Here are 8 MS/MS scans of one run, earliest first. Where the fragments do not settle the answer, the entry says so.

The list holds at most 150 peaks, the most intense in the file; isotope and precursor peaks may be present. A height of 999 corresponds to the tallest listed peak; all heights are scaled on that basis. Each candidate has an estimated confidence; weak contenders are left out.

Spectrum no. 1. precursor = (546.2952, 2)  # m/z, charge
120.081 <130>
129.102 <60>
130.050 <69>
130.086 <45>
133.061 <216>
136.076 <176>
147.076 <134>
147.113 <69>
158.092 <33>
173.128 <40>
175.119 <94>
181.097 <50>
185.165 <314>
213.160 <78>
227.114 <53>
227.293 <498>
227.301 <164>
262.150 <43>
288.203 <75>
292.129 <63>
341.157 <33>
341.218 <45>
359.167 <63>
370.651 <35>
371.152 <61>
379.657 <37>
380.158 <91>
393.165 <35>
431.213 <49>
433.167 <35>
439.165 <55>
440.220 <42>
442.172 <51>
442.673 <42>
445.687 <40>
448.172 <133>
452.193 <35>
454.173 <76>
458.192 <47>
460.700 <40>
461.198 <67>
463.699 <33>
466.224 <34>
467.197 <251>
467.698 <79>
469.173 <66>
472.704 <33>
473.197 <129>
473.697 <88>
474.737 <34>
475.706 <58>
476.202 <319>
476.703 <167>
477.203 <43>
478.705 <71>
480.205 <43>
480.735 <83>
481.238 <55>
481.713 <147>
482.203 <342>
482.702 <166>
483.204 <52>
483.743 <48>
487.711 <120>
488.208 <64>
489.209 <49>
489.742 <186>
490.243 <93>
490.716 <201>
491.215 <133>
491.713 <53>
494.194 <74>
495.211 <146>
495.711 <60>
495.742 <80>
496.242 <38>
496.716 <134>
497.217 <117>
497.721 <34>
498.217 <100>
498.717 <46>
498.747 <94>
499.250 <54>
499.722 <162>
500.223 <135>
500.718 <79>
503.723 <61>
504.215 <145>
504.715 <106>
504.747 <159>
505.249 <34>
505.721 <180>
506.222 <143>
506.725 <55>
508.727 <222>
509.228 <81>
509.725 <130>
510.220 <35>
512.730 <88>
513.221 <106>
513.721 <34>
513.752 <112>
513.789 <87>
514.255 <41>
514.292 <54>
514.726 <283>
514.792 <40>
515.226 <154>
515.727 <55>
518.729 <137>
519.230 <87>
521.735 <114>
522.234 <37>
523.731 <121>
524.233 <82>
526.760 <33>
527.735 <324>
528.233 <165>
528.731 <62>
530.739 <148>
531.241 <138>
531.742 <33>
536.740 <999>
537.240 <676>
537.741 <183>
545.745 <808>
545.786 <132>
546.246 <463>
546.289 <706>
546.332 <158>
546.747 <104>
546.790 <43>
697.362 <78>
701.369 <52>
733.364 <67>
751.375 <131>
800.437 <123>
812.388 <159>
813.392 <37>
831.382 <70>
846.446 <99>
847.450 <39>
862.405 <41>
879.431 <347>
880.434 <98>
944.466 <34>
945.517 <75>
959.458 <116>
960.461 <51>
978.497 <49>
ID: LVQYRGEVQ
Match confidence: likely
Measured neutral mass: 1090.576 Da
Marked peaks:
  130.050 y1-NH3
  136.076 Imm-Y
  147.076 y1
  185.165 a2
  213.160 b2
  341.218 b3
  431.213 y7-H2O 2+
  440.220 y7 2+
  733.364 y6-H2O
  751.375 y6
  846.446 b7
  847.450 b7 iso1
  862.405 y7-NH3
  879.431 y7
  880.434 y7 iso1
  945.517 b8
  978.497 y8

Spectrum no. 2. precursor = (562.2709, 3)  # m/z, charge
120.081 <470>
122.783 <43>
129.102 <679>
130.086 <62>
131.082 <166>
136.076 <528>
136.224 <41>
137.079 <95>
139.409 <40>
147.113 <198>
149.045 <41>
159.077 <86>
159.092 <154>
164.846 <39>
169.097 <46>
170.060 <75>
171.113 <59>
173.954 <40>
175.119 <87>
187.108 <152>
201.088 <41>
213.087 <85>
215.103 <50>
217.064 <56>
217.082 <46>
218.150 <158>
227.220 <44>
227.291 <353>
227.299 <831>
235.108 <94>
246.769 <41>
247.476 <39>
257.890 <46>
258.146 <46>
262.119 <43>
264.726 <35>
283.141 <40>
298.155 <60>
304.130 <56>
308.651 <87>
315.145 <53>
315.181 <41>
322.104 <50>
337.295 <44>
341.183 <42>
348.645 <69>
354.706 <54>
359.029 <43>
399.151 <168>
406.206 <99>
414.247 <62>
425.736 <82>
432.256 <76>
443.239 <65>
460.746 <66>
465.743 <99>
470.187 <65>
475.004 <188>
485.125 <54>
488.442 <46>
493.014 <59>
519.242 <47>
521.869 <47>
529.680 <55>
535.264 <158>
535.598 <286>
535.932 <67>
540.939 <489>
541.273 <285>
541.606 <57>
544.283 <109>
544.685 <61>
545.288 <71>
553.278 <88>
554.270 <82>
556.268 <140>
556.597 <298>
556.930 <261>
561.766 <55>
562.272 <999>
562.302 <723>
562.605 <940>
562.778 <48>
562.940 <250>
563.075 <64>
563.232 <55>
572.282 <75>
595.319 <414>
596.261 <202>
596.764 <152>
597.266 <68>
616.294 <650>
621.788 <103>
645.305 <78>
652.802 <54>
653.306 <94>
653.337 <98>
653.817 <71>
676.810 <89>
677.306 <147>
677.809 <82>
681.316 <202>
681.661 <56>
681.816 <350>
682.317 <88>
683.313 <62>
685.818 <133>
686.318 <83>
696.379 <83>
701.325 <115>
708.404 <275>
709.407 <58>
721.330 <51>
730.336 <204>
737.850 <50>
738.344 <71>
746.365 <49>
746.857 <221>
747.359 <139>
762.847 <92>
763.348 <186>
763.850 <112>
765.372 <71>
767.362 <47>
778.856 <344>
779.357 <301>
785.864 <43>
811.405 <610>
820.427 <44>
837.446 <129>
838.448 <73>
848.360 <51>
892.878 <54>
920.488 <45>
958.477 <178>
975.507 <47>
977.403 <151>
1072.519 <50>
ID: KWQEEM[Oxidation]ELYRQ[Deamidated]K
Match confidence: near certain
Cleavages seen: 10 of 11
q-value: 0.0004
Measured neutral mass: 1683.791 Da
Marked peaks:
  129.102 y1-H2O
  130.086 y1-NH3
  136.076 Imm-Y
  137.079 Imm-Y iso1
  147.113 y1
  159.092 Imm-W
  258.146 y2-H2O
  298.155 b2-NH3
  315.181 b2
  354.706 y5 2+
  414.247 y3-H2O
  432.256 y3
  443.239 b3
  540.939 parent-CH4SO 3+
  541.273 parent-CH4SO 3+ iso1
  541.606 parent-CH4SO 3+ iso2
  554.270 b4-H2O
  556.268 parent-H2O 3+
  556.597 parent-NH3 3+
  556.930 parent-NH3 3+ iso1
  562.272 parent 3+
  562.302 internal-ELYR
  562.605 parent 3+ iso1
  562.940 parent 3+ iso2
  572.282 b4
  595.319 y4
  621.788 y9 2+
  653.817 y10-CH4SO 2+
  676.810 y10-H2O 2+
  677.306 y10-NH3 2+
  677.809 y10-NH3 2+ iso1
  685.818 y10 2+
  686.318 y10 2+ iso1
  701.325 b5
  708.404 y5
  709.407 y5 iso1
  746.857 y11-CH4SO 2+
  747.359 y11-CH4SO 2+ iso1
  778.856 y11 2+
  779.357 y11 2+ iso1
  820.427 y6-NH3
  837.446 y6
  838.448 y6 iso1
  848.360 b6
  920.488 y7-CH4SO
  977.403 b7

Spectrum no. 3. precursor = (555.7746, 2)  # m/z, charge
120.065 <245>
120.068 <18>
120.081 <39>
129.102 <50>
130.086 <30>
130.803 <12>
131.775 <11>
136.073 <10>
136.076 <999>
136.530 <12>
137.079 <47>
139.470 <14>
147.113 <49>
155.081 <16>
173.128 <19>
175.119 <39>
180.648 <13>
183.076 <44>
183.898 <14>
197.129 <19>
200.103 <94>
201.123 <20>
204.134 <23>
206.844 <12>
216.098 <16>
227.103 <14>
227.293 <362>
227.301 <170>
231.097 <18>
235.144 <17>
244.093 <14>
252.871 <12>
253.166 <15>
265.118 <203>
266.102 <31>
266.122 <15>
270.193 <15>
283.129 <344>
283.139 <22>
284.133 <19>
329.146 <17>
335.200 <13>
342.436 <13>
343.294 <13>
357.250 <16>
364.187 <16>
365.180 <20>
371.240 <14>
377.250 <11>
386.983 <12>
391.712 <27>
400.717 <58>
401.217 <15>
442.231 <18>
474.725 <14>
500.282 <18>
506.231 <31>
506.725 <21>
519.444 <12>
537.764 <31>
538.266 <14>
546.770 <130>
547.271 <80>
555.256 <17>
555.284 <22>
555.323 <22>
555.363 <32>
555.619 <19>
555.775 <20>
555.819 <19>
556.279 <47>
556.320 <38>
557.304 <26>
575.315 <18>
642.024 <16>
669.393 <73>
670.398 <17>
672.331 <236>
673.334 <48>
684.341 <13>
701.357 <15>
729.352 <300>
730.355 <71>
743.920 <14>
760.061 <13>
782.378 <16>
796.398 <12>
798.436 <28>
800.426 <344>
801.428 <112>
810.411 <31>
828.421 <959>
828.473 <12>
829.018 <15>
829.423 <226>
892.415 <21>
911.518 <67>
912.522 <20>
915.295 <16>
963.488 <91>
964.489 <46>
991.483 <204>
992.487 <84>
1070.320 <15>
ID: LRTEGDGVYT
Match confidence: near certain
Cleavages seen: 7 of 9
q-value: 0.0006
Measured neutral mass: 1109.535 Da
Cleavage: one end was not made by the enzyme
Marked peaks:
  120.065 y1
  136.076 Imm-Y
  137.079 Imm-Y iso1
  231.097 internal-TE
  253.166 b2-NH3
  265.118 y2-H2O
  266.122 y2-H2O iso1
  270.193 b2
  283.129 y2
  284.133 y2 iso1
  329.146 internal-GDGV
  364.187 y3-H2O
  365.180 b7 2+
  371.240 b3
  500.282 b4
  546.770 parent-H2O 2+
  547.271 parent-H2O 2+ iso1
  555.775 parent 2+
  672.331 b6
  673.334 b6 iso1
  701.357 a7
  729.352 b7
  730.355 b7 iso1
  800.426 a8
  801.428 a8 iso1
  810.411 b8-H2O
  828.421 b8
  829.423 b8 iso1
  963.488 a9
  964.489 a9 iso1
  991.483 b9
  992.487 b9 iso1

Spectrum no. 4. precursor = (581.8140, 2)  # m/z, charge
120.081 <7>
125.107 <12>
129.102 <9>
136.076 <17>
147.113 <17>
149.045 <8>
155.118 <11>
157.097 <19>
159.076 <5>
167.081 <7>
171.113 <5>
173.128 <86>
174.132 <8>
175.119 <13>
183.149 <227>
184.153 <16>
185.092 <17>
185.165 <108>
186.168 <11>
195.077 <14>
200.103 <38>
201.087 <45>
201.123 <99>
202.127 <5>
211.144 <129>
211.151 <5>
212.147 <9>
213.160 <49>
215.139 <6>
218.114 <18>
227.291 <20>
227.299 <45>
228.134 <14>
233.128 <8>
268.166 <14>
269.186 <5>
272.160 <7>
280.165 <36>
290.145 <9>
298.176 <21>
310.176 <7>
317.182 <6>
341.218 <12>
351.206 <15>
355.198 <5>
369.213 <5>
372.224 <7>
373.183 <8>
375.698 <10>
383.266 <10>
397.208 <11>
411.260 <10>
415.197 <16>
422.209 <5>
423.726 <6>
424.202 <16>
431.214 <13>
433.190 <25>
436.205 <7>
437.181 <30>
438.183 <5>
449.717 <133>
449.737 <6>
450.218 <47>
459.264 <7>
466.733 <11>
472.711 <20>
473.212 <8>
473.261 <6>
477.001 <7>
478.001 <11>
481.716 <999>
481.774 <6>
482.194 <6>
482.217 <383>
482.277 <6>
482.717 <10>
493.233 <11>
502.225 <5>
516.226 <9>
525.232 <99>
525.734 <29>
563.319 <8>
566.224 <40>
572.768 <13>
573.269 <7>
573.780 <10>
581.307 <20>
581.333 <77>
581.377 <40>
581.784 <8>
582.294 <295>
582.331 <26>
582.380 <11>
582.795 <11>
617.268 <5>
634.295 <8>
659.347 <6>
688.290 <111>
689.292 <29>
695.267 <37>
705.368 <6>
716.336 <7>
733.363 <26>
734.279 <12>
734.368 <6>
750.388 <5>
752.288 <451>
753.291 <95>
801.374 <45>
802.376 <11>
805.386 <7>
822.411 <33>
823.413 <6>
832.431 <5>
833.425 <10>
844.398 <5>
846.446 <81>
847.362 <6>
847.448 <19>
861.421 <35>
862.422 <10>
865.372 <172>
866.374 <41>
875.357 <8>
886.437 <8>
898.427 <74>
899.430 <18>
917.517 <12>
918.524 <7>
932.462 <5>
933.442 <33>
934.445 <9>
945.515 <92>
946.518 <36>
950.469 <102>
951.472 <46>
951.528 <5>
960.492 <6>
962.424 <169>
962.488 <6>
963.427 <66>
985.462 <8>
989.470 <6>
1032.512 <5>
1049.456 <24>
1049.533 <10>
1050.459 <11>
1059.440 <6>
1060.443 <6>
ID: LVQYRGEVQA
Match confidence: likely
Measured neutral mass: 1161.613 Da
Marked peaks:
  136.076 Imm-Y
  185.165 a2
  186.168 a2 iso1
  200.103 y2-H2O
  201.087 y2-NH3
  213.160 b2
  218.114 y2
  317.182 y3
  341.218 b3
  423.726 b7 2+
  466.733 y8-H2O 2+
  473.261 b8 2+
  659.347 y6
  805.386 y7-NH3
  822.411 y7
  823.413 y7 iso1
  846.446 b7
  847.448 b7 iso1
  917.517 a8
  918.524 a8 iso1
  932.462 y8-H2O
  933.442 y8-NH3
  934.445 y8-NH3 iso1
  945.515 b8
  946.518 b8 iso1
  950.469 y8
  951.472 y8 iso1
  1032.512 y9-NH3
  1049.533 y9

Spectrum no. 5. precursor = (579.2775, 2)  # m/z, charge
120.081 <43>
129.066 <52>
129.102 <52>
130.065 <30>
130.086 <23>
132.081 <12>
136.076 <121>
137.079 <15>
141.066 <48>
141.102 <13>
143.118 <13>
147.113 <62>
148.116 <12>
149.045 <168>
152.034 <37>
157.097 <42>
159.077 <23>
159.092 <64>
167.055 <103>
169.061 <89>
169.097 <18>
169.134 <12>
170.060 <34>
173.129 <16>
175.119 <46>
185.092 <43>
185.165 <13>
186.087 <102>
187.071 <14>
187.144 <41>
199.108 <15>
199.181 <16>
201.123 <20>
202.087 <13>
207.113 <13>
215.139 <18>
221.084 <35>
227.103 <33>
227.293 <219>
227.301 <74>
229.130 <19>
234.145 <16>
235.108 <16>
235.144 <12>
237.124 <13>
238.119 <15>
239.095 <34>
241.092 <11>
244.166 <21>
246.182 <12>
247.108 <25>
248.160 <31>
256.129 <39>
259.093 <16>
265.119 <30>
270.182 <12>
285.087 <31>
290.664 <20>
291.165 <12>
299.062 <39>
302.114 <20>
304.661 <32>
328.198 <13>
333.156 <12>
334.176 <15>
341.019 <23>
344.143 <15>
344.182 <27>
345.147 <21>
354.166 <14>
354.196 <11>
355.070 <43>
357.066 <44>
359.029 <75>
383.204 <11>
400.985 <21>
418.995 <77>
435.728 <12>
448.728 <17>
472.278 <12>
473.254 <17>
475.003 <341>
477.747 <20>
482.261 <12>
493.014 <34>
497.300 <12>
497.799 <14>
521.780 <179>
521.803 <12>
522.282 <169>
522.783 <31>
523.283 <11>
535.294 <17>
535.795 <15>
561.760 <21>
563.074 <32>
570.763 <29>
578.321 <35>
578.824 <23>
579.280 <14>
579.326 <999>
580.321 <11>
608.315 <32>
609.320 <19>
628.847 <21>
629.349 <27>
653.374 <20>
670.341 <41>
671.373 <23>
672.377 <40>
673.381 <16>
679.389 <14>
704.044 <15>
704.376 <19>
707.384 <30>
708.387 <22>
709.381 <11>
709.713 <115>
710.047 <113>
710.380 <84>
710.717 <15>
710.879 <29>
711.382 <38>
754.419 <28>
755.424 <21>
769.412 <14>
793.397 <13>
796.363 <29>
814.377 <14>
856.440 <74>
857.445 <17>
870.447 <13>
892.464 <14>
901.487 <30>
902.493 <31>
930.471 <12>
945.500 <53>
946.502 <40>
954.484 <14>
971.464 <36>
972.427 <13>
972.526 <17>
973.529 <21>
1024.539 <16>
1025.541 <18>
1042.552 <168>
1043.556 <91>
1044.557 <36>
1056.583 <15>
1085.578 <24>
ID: WDSVTSTFSK
Match confidence: very likely
Cleavages seen: 7 of 9
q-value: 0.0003
Measured neutral mass: 1156.540 Da
Cleavage: one end was not made by the enzyme
Marked peaks:
  120.081 Imm-F
  129.102 y1-H2O
  130.086 y1-NH3
  147.113 y1
  148.116 y1 iso1
  159.092 Imm-W
  234.145 y2
  302.114 b2
  482.261 y4
  570.763 parent-NH3 2+
  579.280 parent 2+
  670.341 y6
  769.412 y7
  856.440 y8
  857.445 y8 iso1
  971.464 y9

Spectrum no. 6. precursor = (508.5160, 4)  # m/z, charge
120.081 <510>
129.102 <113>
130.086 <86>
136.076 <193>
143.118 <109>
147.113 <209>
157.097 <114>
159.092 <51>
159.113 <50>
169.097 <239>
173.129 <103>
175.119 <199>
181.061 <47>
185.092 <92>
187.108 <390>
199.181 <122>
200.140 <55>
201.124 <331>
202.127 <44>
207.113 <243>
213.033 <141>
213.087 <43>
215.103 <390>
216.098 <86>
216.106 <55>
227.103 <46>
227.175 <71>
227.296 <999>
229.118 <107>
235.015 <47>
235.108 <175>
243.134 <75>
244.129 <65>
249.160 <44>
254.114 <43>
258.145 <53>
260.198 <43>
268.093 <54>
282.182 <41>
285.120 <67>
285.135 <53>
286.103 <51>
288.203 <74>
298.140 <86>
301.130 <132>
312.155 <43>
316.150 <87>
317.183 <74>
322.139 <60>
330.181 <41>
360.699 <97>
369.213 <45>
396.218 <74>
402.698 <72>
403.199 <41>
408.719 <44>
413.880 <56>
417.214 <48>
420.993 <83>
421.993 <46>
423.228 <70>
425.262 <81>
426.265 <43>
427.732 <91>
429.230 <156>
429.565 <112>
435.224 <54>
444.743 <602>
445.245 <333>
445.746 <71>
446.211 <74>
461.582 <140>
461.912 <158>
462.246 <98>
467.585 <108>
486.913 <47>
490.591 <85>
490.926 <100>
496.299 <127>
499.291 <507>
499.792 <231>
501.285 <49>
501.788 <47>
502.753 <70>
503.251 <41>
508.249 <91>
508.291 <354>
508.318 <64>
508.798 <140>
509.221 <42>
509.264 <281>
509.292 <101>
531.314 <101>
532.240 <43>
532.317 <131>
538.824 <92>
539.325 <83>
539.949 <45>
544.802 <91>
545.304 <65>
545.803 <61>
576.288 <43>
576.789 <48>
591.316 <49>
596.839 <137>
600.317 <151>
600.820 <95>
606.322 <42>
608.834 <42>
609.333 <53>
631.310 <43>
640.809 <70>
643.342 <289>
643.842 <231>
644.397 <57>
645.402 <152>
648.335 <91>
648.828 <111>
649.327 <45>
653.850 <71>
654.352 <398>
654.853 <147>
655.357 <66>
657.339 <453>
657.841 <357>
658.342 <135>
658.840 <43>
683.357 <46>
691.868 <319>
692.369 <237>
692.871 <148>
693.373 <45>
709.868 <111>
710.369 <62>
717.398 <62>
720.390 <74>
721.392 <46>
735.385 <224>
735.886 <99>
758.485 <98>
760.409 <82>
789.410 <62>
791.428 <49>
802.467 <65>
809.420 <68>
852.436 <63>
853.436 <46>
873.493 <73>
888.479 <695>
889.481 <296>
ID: VDLSFSPS[Dehydrated]QSLPASHAHLR
Match confidence: likely
Competing matches: VDLSFSPSQS[Dehydrated]LPASHAHLR (long shot)
Measured neutral mass: 2030.035 Da
Marked peaks for the first candidate:
  120.081 Imm-F
  175.119 y1
  187.108 a2
  215.103 b2
  216.106 b2 iso1
  254.114 internal-SPS[Dehydrated]
  282.182 internal-LPA
  285.120 internal-S[Dehydrated]QS
  288.203 y2
  298.140 internal-DLS-H2O
  316.150 internal-DLS
  317.183 y5 2+
  322.139 internal-SFS
  360.699 y6 2+
  369.213 internal-SLPA
  396.218 y7 2+
  425.262 y3
  426.265 y3 iso1
  429.230 y12 3+
  429.565 y12 3+ iso1
  435.224 internal-LSFS
  444.743 y8 2+
  445.245 y8 2+ iso1
  445.746 y8 2+ iso2
  461.582 y13 3+
  461.912 y13 3+ iso1
  462.246 y13 3+ iso2
  490.591 y14 3+
  490.926 y14 3+ iso1
  496.299 y4
  501.285 y9 2+
  501.788 y9 2+ iso1
  544.802 y10 2+
  545.304 y10 2+ iso1
  545.803 y10 2+ iso2
  600.317 y11-NH3 2+
  600.820 y11-NH3 2+ iso1
  606.322 y17 3+
  608.834 y11 2+
  609.333 y11 2+ iso1
  631.310 b6-H2O
  643.342 y12 2+
  643.842 y12 2+ iso1
  683.357 y13-NH3 2+
  691.868 y13 2+
  692.369 y13 2+ iso1
  692.871 y13 2+ iso2
  693.373 y13 2+ iso3
  720.390 y6
  721.392 y6 iso1
  735.385 y14 2+
  735.886 y14 2+ iso1
  791.428 y7
  852.436 y16 2+
  888.479 y8
  889.481 y8 iso1

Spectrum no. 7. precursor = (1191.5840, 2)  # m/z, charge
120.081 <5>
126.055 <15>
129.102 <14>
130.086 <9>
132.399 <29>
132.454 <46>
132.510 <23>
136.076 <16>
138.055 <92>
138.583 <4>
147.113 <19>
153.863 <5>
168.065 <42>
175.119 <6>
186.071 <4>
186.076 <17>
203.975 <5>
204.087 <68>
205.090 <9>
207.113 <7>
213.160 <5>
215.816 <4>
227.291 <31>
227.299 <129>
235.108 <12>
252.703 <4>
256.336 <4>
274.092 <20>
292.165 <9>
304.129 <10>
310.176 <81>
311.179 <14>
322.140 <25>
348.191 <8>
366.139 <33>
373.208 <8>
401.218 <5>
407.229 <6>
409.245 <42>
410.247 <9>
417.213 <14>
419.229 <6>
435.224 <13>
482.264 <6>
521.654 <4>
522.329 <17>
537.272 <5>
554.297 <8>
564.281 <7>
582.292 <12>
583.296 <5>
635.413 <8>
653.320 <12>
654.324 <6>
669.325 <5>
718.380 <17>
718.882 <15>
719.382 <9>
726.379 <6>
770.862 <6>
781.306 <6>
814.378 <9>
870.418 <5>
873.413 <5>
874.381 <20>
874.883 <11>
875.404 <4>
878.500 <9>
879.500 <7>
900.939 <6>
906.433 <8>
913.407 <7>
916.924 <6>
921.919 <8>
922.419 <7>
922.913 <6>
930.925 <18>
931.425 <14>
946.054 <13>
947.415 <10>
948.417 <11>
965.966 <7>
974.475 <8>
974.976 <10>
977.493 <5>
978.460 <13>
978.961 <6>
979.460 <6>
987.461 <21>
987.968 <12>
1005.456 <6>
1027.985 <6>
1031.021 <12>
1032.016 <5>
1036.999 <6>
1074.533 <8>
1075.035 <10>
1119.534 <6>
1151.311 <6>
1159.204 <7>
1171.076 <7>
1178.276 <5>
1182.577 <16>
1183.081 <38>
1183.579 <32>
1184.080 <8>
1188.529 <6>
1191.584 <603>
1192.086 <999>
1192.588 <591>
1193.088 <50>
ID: AYSLFSYN[Deamidated]TQGRDNELLVYK
Match confidence: near certain
Cleavages seen: 12 of 19
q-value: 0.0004
Measured neutral mass: 2381.153 Da
Marked peaks:
  120.081 Imm-F
  129.102 y1-H2O
  130.086 y1-NH3
  136.076 Imm-Y
  147.113 y1
  207.113 a2
  235.108 b2
  292.165 y2-H2O
  304.129 b3-H2O
  310.176 y2
  311.179 y2 iso1
  322.140 b3
  348.191 internal-SLF
  407.229 a4
  409.245 y3
  410.247 y3 iso1
  417.213 b4-H2O
  435.224 b4
  522.329 y4
  554.297 a5
  564.281 b5-H2O
  582.292 b5
  583.296 b5 iso1
  635.413 y5
  669.325 b6
  718.380 y12 2+
  718.882 y12 2+ iso1
  719.382 y12 2+ iso2
  814.378 b7-H2O
  874.381 b15 2+
  874.883 b15 2+ iso1
  878.500 y7
  879.500 y7 iso1
  900.939 y15 2+
  921.919 b16-H2O 2+
  922.419 b16-H2O 2+ iso1
  922.913 b16-H2O 2+ iso2
  930.925 b16 2+
  931.425 b16 2+ iso1
  947.415 b8
  948.417 b8 iso1
  965.966 y16-NH3 2+
  974.475 y16 2+
  974.976 y16 2+ iso1
  978.460 b17-H2O 2+
  978.961 b17-H2O 2+ iso1
  979.460 b17-H2O 2+ iso2
  987.461 b17 2+
  987.968 b17 2+ iso1
  1027.985 b18-H2O 2+
  1031.021 y17 2+
  1036.999 b18 2+
  1074.533 y18 2+
  1075.035 y18 2+ iso1
  1182.577 parent-H2O 2+
  1183.081 parent-NH3 2+
  1183.579 parent-NH3 2+ iso1
  1184.080 parent-NH3 2+ iso2
  1191.584 parent 2+
  1192.086 parent 2+ iso1
  1192.588 parent 2+ iso2
  1193.088 parent 2+ iso3

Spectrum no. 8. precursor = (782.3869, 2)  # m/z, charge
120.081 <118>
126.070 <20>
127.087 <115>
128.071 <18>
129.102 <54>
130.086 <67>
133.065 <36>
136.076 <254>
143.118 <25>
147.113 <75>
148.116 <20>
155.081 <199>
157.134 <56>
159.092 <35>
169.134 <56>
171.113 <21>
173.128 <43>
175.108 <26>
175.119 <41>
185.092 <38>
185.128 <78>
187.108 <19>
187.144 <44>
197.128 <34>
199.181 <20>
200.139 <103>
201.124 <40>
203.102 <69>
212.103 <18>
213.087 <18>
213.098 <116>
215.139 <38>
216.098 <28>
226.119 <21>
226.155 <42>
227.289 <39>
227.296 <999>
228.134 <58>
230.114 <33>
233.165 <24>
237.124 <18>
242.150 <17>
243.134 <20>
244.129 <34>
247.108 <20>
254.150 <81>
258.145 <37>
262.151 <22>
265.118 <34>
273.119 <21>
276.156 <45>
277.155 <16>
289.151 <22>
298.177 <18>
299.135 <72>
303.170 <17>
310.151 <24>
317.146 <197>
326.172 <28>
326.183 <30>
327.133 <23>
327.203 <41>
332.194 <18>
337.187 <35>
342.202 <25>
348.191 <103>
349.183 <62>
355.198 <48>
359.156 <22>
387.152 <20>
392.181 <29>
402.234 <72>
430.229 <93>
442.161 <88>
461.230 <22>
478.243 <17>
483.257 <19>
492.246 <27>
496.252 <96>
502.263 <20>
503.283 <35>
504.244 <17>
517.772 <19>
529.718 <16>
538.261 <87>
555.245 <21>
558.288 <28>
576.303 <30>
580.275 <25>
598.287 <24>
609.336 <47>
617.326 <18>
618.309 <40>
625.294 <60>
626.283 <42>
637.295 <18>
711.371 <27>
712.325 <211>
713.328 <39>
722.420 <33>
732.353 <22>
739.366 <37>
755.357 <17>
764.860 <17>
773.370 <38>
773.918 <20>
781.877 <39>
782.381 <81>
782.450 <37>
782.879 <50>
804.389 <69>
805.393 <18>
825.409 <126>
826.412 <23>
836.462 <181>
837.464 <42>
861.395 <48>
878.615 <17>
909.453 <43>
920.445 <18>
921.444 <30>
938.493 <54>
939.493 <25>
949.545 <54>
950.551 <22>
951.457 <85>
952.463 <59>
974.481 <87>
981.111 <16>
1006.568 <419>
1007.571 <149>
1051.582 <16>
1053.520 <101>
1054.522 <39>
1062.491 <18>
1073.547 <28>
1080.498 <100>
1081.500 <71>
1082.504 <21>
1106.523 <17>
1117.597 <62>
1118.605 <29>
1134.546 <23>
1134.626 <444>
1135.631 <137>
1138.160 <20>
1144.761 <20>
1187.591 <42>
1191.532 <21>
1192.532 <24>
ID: ALYYDLISSPDIHG
Match confidence: near certain
Cleavages seen: 10 of 13
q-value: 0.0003
Measured neutral mass: 1562.759 Da
Cleavage: one end was not made by the enzyme
Marked peaks:
  136.076 Imm-Y
  157.134 a2
  185.128 b2
  213.098 y2
  326.183 y3
  348.191 b3
  538.261 y5
  598.287 a5
  625.294 y6
  626.283 b5
  711.371 a6
  712.325 y7
  713.328 y7 iso1
  739.366 b6
  825.409 y8
  826.412 y8 iso1
  938.493 y9
  939.493 y9 iso1
  1053.520 y10
  1054.522 y10 iso1

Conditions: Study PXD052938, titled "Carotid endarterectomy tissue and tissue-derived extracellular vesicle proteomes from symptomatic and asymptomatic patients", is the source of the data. This one is from Homo sapiens. Proteolysis: trypsin. Tandem mass spectra were obtained on Orbitrap Exploris 480 by means of HCD fragmentation.